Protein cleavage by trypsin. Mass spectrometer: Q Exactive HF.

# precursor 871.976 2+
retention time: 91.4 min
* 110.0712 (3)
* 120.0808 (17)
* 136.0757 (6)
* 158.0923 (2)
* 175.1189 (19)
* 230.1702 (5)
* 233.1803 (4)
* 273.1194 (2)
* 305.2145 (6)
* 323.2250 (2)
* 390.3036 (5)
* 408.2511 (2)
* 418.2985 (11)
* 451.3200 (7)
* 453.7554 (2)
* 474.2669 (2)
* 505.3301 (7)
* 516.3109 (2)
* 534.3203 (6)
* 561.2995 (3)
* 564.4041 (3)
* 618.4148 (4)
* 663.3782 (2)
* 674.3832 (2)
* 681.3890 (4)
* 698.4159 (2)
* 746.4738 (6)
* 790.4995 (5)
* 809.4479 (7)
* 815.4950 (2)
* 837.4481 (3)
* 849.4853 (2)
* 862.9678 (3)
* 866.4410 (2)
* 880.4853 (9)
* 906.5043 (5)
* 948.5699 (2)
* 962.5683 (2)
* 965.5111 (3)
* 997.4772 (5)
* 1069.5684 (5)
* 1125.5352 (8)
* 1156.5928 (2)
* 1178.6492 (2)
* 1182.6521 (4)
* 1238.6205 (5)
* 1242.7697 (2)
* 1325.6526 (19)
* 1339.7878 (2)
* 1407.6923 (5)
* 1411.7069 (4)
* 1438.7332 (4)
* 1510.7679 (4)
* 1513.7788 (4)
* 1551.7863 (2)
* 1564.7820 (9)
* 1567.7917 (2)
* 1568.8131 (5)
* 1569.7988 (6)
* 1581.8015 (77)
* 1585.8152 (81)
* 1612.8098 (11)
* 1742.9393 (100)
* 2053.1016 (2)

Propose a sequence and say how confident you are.
(tmtpro)-LSIQC(cam)YLSALDR, 0.99

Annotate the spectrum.
136.08: Y immonium
158.09: y1-NH3
175.12: y1
273.12: y2-NH3
305.21: intact tag
390.30: a1
418.30: b1
474.27: y4
505.33: b2
561.30: y5
618.41: b3
674.38: y6
746.47: b4
837.45: y7
862.97: parent-H2O^2
906.50: b5
997.48: y8
1069.57: b6
1125.54: y9
1182.65: b7
1238.62: y10
1325.65: y11
1742.94: parent

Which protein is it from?
Hydroxymethylglutaryl-CoA synthase, cytoplasmic (Hmgcs1, P17425), residues 220 to 231.

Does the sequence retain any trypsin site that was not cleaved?
Zero.